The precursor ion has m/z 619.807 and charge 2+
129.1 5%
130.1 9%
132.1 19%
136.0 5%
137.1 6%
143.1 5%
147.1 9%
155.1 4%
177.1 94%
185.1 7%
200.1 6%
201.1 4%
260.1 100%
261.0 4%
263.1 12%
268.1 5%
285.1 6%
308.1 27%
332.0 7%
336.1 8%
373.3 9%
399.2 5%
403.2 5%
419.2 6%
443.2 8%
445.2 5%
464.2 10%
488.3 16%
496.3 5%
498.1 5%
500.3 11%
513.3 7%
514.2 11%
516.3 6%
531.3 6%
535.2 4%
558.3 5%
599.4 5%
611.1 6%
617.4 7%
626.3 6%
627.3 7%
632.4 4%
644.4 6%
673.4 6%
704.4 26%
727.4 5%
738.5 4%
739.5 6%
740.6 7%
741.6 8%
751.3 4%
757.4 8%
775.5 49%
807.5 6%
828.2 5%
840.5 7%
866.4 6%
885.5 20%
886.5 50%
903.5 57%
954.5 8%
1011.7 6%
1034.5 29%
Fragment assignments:
- 147.1: y1
- 260.1: y2
- 373.3: y3
- 488.3: y4
- 617.4: y5
- 704.4: y6
- 775.5: y7
- 903.5: y8
- 1034.5: y9
- 336.1: b2
- 464.2: b3
- 535.2: b4
- 751.3: b6
- 866.4: b7
- 129.1: y1-H2O
- 130.1: y1-NH3
- 599.4: y5-H2O
- 757.4: y7-H2O
- 885.5: y8-H2O
- 886.5: y8-NH3
- 177.1: a1
- 308.1: a2
Peptide: [Carbamidomethyl]-FMQASEDLLK
How sure: strong, 85%
Chemical formula: C54H87N13O18S
Theoretical neutral mass: 1237.6013 Da
Explained intensity: 67%
Bonds covered: 9 of 9
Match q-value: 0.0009
Precursor neutral mass: 1237.599 Da
Order not shown by the fragments: none

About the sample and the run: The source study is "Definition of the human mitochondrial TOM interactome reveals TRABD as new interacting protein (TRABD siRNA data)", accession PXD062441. This sample is of Homo sapiens origin. Recorded for this sample: strain: HEK293 Flp-In T-REx; material: whole cell lysate; medium: SILAC DMEM high glucose with 10% dialyzed FBS; time: 72 h after siRNA transfection; silac mix: TRABD siRNA versus non-targeting siRNA. Protease for the digest: trypsin. Instrument = Orbitrap Ascend; fragmentation = HCD. Fragment tolerance: 0.5 m/z.